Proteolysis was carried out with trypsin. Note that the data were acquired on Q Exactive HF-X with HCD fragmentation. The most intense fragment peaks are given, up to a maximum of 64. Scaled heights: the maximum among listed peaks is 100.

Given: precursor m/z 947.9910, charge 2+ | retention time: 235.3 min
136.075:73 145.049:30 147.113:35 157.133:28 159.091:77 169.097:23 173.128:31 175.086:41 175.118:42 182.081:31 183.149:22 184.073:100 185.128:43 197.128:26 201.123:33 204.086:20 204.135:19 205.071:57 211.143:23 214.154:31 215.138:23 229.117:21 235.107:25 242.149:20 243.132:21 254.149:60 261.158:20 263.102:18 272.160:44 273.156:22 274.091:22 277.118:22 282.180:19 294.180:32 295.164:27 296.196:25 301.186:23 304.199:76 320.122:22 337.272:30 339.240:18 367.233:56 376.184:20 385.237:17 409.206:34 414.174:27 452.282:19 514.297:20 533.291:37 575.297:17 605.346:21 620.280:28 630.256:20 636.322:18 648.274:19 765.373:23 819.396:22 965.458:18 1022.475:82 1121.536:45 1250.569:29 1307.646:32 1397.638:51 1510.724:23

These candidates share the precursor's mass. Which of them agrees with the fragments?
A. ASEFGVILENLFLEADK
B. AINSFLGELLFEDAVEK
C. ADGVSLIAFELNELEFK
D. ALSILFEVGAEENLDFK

The answer is D.

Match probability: 0.99
Peak identities: y1 (147.113) | a2 (157.133) | b2 (185.128) | b3-H2O (254.149) | b3 (272.160) | y2 (294.180) | b4-H2O (367.233) | internal FEV (376.184) | b4 (385.237) | y3 (409.206) | y5 (636.322) | y6 (765.373) | y8 (965.458) | y9 (1022.475) | y10 (1121.536) | y11 (1250.569) | y12 (1397.638) | y13 (1510.724)